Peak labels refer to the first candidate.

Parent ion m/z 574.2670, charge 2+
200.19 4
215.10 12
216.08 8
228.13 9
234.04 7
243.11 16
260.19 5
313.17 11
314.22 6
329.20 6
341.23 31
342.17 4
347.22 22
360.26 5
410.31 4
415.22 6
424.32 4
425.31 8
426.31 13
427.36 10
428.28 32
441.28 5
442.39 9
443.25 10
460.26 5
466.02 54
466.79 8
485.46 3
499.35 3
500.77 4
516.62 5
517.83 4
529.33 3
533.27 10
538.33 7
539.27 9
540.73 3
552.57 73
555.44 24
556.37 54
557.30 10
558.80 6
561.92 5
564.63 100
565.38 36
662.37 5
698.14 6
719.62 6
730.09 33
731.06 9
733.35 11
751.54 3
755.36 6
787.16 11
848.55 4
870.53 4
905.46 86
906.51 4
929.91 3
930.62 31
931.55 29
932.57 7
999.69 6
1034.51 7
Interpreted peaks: 347.22 y3 +EAK, 533.27 y4 +W, 662.37 y5 +E, 733.35 y6 +A, 905.46 y8 +GD, 1034.51 y9 +E, 243.11 b2 +LE, 415.22 b4 +GD, 200.19 y2-H2O, 329.20 y3-H2O, 215.10 a2, 906.51 y8 M+1
Rank 1: LEGDAEWEAK (prob. 99%)
Modifications: none | Precursor error: +0.1 ppm | Cleavages seen: 6 of 9 | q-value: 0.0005 | Protein match: Elongation factor Tu (tuf, P33166) | Stretches of unproven order: G3-D4, E8-K10

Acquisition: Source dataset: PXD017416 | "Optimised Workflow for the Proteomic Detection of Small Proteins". Sample organism: Bacillus subtilis subsp. subtilis str. 168. Cleaved with trypsin. Method used for fragmentation: CID. Low-resolution MS/MS; allow 0.5 m/z on fragment masses.